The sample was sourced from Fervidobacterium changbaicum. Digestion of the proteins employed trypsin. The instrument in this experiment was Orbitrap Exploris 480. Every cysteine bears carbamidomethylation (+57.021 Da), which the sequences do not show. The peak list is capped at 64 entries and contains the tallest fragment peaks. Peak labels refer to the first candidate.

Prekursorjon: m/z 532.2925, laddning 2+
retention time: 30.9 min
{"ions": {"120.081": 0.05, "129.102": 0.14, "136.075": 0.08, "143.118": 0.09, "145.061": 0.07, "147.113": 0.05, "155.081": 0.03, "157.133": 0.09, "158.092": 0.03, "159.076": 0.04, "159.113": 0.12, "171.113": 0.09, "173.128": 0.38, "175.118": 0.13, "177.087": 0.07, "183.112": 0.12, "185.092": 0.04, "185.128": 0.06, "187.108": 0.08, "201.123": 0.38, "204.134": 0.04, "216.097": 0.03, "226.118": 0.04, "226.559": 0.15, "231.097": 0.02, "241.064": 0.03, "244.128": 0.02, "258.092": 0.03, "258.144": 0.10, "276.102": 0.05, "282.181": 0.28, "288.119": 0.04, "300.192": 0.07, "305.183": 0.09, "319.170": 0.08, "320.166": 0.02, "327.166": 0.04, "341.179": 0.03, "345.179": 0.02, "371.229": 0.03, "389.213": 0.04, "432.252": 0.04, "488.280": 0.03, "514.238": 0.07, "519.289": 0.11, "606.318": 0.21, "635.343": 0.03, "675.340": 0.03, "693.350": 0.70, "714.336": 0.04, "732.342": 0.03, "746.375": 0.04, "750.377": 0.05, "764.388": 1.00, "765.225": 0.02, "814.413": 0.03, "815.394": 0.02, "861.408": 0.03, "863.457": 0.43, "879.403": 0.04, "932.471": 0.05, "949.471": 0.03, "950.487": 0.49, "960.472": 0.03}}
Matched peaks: 175.118 -> y1, 319.170 -> y3, 432.252 -> y4, 519.289 -> y5, 606.318 -> y6, 693.350 -> y7, 764.388 -> y8, 863.457 -> y9, 950.487 -> y10, 201.123 -> b2, 300.192 -> b3, 371.229 -> b4, 158.092 -> y1-NH3, 675.340 -> y7-H2O, 746.375 -> y8-H2O, 932.471 -> y10-H2O, 183.112 -> b2-H2O, 282.181 -> b3-H2O, 173.128 -> a2, 143.118 -> int. VA-CO, 145.061 -> int. GS, 159.076 -> int. AS, 159.113 -> int. SV-CO, 171.113 -> int. VA, 187.108 -> int. SV, 258.144 -> int. SVA, 345.179 -> int. SVAS
What it could be:
  ISVASSSIGSR (prob. 99%)
Modifications: none
Chemical formula: C43H78N14O17
Theoretical neutral mass: 1062.5669 Da
Precursor error: +3.3 ppm
Intensity explained: 75%
Protein: Beta sliding clamp (dnaN, A0ABX5QS69)
Residues: 15-25
Stretches of unproven order: G9-S10